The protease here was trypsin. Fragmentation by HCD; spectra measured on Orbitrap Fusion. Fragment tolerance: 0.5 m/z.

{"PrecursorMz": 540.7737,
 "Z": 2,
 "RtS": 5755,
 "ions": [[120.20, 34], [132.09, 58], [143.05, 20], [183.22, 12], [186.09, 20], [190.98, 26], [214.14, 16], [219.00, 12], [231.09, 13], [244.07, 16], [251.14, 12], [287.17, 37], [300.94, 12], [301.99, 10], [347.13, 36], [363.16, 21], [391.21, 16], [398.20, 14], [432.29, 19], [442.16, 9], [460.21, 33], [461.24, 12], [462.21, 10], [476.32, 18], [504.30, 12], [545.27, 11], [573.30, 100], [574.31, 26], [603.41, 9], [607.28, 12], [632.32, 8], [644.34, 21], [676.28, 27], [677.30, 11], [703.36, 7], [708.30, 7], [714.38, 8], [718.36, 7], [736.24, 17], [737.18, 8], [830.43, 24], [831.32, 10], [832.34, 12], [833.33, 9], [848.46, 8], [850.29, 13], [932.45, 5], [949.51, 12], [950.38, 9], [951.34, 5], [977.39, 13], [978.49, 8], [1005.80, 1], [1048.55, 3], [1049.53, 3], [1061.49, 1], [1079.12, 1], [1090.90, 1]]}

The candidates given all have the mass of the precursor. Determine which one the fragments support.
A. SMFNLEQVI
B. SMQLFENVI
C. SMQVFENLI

Which one? B, SMQLFENVI. Matched b and y ions stand at 5 for A, 9 for B and 4 for C.

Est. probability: 99%
Peak identities: 120.20 imm. F | 132.09 y1 | 190.98 a2 | 214.14 y2-NH3 | 219.00 b2 | 231.09 y2 | 347.13 b3 | 442.16 b4-H2O | 460.21 b4 | 461.24 b4 13C | 607.28 b5 | 708.30 a6 | 718.36 b6-H2O | 736.24 b6 | 737.18 b6 13C | 832.34 b7-H2O | 850.29 b7 | 932.45 b8-NH3 | 949.51 b8 | 950.38 b8 13C